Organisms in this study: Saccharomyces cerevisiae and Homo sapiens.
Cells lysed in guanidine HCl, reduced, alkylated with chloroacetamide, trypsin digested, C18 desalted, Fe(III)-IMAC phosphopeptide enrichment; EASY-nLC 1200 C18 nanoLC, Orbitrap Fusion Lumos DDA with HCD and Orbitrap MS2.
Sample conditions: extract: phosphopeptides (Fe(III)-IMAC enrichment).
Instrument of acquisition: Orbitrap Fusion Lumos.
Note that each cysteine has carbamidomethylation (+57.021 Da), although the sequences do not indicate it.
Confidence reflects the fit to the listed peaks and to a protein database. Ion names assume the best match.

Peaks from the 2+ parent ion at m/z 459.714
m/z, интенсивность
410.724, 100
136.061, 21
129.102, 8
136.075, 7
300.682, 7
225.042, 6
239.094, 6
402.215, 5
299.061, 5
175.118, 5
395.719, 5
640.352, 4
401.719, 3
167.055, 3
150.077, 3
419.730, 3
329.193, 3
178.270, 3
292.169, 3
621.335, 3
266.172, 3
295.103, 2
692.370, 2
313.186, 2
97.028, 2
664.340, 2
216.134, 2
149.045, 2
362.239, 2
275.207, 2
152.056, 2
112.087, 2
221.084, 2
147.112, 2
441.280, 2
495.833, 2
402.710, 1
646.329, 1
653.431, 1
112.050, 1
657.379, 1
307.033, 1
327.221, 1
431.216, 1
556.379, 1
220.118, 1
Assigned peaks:
175.118: y(1)
266.172: y(4) 2+
221.084: b(2)
300.682: y(5)-H3PO4 2+
657.379: y(6)-H3PO4
329.193: y(6)-H3PO4 2+
646.329: b(6)-H3PO4
410.724: parent-H3PO4 2+
112.087: immonium R-NH3
136.075: immonium Y
First choice: YGS(+79.97)SLRR
ID confidence: 75%
Other possibilities: YGSS(+79.97)LRR [20%]
The peaks do not settle the modification site.
Measured neutral mass: 917.413 Da